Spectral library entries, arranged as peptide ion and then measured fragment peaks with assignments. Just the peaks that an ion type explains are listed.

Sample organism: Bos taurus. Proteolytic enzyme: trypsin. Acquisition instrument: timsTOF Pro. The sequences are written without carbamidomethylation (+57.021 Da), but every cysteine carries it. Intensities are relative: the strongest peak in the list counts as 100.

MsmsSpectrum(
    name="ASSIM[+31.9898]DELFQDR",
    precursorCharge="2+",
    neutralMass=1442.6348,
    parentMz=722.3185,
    mass=np.array([228.098, 246.107, 279.061, 290.145, 359.186, 364.149, 418.200, 504.206, 521.187, 543.225, 548.243, 565.268, 637.241, 643.281, 678.350, 713.314, 766.284, 789.384, 807.391, 851.373, 861.362, 879.370, 904.403, 922.419, 1067.428, 1085.448, 1198.530, 1267.544, 1285.558, 1286.560, 1354.577, 1372.594, 1443.625]),
    intensity=np.array([2.93, 4.51, 3.93, 5.06, 3.89, 6.80, 28.25, 2.78, 8.54, 3.19, 4.61, 70.46, 7.17, 4.32, 47.09, 3.12, 3.74, 7.71, 25.51, 5.15, 3.50, 4.83, 5.58, 71.34, 5.80, 100.00, 33.13, 5.81, 3.69, 4.07, 5.47, 8.03, 24.08]),
    annotation=["b3-H2O", "b3", "internal M[+31.9898]D", "y2", "b4", "internal SIM[+31.9898]", "y3", "b5-H2O", "internal IM[+31.9898]DE", "y8++", "y4-NH3", "y4", "b6", "y10++", "y5", "precursor-H2O++", "b7", "y6-H2O", "y6", "a8", "b8-H2O", "b8", "y7-H2O", "y7", "y8-H2O", "y8", "y9", "y10-H2O", "y10", "y10 13C", "y11-H2O", "y11", "precursor"]
)
Conf.: 90%

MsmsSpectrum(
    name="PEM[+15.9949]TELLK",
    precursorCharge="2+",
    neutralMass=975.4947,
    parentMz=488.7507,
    mass=np.array([227.104, 260.196, 373.278, 374.136, 491.217, 502.321, 507.172, 540.223, 576.228, 586.217, 603.365, 604.223, 653.313, 686.401, 689.312, 699.294, 717.308, 750.401, 766.395, 815.449, 861.433, 879.446, 976.500]),
    intensity=np.array([11.82, 14.18, 15.03, 32.91, 23.24, 21.72, 7.15, 17.72, 29.88, 24.88, 16.82, 92.19, 21.50, 42.65, 13.28, 12.44, 32.30, 49.63, 8.95, 86.08, 8.55, 100.00, 60.50]),
    annotation=["b2", "y2", "y3", "b3", "internal M[+15.9949]TEL", "y4", "internal EM[+15.9949]TE", "b5-CH4SO", "a5", "b5-H2O", "y5", "b5", "b6-CH4SO", "y6-CH4SO", "a6", "b6-H2O", "b6", "y6", "b7-CH4SO", "y7-CH4SO", "y7-H2O", "y7", "precursor"]
)
Conf.: 99%

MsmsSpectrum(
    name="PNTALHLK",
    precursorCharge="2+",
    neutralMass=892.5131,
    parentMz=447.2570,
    mass=np.array([212.103, 397.252, 400.217, 423.229, 435.270, 438.261, 480.237, 510.341, 581.369, 616.316, 617.300, 634.323, 682.420, 778.459, 779.430, 796.459]),
    intensity=np.array([8.11, 53.42, 5.84, 29.17, 9.01, 10.44, 6.81, 34.50, 23.80, 6.81, 6.16, 9.60, 54.93, 9.79, 26.59, 100.00]),
    annotation=["b2", "y3", "internal NTAL", "internal TALH", "internal ALHL", "precursor-H2O++", "b5-NH3", "y4", "y5", "b6-H2O", "b6-NH3", "b6", "y6", "y7-H2O", "y7-NH3", "y7"]
)
Conf.: 90%